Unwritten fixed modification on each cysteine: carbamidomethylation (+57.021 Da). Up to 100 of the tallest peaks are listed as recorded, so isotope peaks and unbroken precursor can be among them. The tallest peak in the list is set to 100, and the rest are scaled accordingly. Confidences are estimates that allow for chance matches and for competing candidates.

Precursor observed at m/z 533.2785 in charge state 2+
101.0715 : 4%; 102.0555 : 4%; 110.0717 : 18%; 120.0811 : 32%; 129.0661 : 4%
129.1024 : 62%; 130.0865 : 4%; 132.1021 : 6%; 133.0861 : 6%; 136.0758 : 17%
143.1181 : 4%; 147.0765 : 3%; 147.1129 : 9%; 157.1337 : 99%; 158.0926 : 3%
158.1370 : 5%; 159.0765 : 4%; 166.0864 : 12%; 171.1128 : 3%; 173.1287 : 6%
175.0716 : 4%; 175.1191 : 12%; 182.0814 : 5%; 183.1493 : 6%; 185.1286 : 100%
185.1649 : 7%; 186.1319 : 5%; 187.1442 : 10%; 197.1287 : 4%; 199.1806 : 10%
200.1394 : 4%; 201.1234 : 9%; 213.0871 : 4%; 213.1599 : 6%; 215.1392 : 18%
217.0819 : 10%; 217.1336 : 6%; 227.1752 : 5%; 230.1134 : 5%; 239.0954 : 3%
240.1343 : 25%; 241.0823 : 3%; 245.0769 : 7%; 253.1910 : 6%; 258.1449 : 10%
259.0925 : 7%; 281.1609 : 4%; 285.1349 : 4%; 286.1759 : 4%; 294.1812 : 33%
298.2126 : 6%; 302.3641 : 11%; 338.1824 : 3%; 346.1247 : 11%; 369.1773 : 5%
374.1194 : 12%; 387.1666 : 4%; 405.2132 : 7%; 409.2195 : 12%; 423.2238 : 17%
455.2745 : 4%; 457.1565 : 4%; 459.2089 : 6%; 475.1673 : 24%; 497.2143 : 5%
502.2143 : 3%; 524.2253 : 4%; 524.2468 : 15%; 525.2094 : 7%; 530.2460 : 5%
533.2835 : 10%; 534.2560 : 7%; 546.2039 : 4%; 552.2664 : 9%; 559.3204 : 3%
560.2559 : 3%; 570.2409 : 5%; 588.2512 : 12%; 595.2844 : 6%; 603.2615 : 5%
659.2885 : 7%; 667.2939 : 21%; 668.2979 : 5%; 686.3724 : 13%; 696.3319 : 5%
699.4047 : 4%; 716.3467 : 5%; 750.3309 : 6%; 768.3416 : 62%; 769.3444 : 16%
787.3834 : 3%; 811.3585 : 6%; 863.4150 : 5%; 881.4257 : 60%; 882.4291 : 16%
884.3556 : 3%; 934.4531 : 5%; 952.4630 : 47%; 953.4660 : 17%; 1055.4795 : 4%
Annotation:
mz,ion
185.13,b2
157.13,a2
768.34,y6
881.43,y7
952.46,y8
294.18,y2
120.08,imm F
240.13,internal-EK-H2O
475.17,internal-TDEE
667.29,y5
215.14,internal-IT
423.22,y3
953.47,y8 isotope
882.43,y7 isotope
769.34,y6 isotope
166.09,y1
374.12,internal-DEE
346.12,internal-TDE
187.14,internal-IT-CO
217.08,internal-TD
258.14,internal-EK
552.27,y4
259.09,internal-EE
405.21,y3-H2O
245.08,internal-DE
534.26,y4-H2O
298.21,b3
459.21,internal-ITDE
750.33,y6-H2O
186.13,b2 isotope
863.42,y7-H2O
668.30,y5 isotope
158.14,a2 isotope
934.45,y8-H2O
286.18,internal-AIT
197.13,internal-IT-H2O
102.06,imm E
502.21,internal-DEEK
241.08,internal-EE-H2O
Call: IAITDEEKF (high)
Elemental formula: C48H76N10O17 | Precursor error: +3.2 ppm | Explained intensity: 63% | Observed mass: 1064.542 Da | Cleavage: one end was not made by the enzyme | Residues whose order the peaks leave open: none

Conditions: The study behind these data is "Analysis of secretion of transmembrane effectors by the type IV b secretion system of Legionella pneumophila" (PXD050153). The analysed material came from Legionella pneumophila. The protease used was trypsin. The measurements used Q Exactive as the mass spectrometer and HCD for fragmentation.